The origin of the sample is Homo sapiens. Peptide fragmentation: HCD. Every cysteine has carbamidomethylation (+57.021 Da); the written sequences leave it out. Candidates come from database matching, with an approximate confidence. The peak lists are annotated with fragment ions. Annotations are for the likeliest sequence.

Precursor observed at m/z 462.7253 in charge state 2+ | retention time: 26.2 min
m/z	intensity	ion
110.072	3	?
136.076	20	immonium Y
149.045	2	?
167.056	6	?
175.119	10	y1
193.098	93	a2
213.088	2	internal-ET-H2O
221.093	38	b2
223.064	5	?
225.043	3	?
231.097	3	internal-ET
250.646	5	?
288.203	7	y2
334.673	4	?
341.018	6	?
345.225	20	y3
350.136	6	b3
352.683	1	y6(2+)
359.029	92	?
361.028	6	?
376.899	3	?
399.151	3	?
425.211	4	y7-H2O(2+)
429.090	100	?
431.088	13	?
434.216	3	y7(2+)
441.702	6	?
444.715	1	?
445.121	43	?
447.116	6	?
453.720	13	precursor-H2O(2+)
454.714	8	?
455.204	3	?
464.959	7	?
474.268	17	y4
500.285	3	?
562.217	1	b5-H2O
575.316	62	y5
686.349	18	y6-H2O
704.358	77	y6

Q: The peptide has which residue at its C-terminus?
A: R, arginine.

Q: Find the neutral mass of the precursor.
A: 923.436 Da, i.e. (m/z − 1.00728) × 2.

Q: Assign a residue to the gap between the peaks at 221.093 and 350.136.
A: The separation is 129.043, consistent with glutamate (E) at residue mass 129.043.

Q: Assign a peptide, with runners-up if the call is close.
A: GYETEGIR
P(correct): 0.99
Alternatives: none found

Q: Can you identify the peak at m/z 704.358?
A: The peak at m/z 704.358 belongs to y6, i.e. the last 6 residues (ETEGIR), charge 1+.

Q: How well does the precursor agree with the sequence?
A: m/z calculated: 462.7247. Resulting error: +1.3 ppm.